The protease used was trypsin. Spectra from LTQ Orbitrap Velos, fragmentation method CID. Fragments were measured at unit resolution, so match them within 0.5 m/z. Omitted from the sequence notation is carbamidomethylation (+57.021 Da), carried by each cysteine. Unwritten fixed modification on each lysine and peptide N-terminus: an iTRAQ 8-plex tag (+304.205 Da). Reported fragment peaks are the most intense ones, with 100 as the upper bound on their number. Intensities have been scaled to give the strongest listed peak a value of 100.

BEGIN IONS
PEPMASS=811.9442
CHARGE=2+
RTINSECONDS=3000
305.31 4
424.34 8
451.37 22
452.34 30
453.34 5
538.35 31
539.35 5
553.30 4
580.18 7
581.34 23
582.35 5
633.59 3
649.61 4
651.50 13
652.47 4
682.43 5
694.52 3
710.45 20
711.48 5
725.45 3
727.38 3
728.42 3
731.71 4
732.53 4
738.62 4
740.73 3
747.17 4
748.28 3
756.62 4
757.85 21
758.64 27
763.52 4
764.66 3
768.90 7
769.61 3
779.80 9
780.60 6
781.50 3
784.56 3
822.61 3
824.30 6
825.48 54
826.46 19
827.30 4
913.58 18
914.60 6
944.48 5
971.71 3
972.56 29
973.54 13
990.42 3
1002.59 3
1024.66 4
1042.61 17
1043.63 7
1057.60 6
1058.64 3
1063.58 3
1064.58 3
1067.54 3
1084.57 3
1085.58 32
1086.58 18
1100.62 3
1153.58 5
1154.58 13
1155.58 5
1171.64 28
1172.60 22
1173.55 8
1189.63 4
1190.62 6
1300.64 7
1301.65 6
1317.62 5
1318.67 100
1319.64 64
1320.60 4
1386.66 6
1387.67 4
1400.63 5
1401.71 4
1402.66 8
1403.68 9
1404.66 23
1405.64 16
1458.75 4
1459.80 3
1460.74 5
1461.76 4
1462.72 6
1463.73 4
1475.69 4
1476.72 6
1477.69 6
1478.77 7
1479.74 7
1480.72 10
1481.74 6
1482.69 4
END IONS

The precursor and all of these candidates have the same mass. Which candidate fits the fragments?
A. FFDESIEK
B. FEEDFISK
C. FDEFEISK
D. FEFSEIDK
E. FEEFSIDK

FEEDFISK, listed as B. The matched b and y ions number 8 for A, 12 for B, 9 for C, 9 for D and 10 for E.

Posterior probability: 0.99
Ion assignments:
* 825.48 = b4
* 1085.58 = b6
* 538.35 = y2
* 452.34 = b1
* 972.56 = b5
* 1171.64 = y7
* 581.34 = b2
* 451.37 = y1
* 710.45 = b3
* 826.46 = b4 iso1
* 913.58 = y5
* 1086.58 = b6 iso1
* 1042.61 = y6
* 651.50 = y3
* 1154.58 = b7-H2O
* 973.54 = b5 iso1
* 424.34 = a1
* 1043.63 = y6 iso1
* 914.60 = y5 iso1
* 1057.60 = a6
* 1155.58 = b7-H2O iso1
* 711.48 = b3 iso1
* 1153.58 = y7-H2O
* 944.48 = a5
* 539.35 = y2 iso1
* 682.43 = a3
* 582.35 = b2 iso1
* 453.34 = b1 iso1
* 553.30 = a2
* 1024.66 = y6-H2O
* 652.47 = y3 iso1
* 1067.54 = b6-H2O